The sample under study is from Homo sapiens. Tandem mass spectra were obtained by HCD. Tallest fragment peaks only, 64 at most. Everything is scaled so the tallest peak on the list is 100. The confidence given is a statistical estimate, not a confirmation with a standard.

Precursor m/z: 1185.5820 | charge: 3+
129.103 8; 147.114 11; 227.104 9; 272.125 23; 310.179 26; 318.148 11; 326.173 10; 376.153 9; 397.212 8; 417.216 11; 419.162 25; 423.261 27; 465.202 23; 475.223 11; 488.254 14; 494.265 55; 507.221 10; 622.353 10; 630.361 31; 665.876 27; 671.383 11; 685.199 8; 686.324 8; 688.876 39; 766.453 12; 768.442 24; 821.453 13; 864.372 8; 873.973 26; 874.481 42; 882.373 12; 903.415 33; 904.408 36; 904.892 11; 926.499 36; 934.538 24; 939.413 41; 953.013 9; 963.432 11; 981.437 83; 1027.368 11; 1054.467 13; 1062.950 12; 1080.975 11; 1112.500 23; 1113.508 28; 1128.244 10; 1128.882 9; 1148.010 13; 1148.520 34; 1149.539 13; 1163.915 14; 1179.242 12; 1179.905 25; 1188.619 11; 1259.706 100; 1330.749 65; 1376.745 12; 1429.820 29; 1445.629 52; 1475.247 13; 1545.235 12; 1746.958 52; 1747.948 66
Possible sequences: {"(+42.01)-GLSKMEQNGIMSTAC(+57.02)GTPGYVAPEVLAQKPYSK": "very likely"}
Modified residues: acetylation on the N-terminus and carbamidomethylation on C15 | Share of listed intensity explained: 47% | Source protein: Calcium/calmodulin-dependent protein kinase type 1G (CAMK1G, Q96NX5) | Species: Homo sapiens
Fragment assignments:
129.103: y1-H2O+
147.114: y1+
318.148: int PGY
326.173: int PEV
397.212: y3+
417.216: int PGYV
488.254: int PGYVA
494.265: y4+
622.353: y5+
630.361: y11++
665.876: y12++
821.453: y7+
873.973: y16++
874.481: y16++ M+1
904.892: b17++
934.538: y8+
953.013: y18++
1054.467: b20-H2O++
1148.520: b22++
1179.905: p-NH3+++
1259.706: y11+
1330.749: y12+
1429.820: y13+
1746.958: y16+
1747.948: y16+ M+1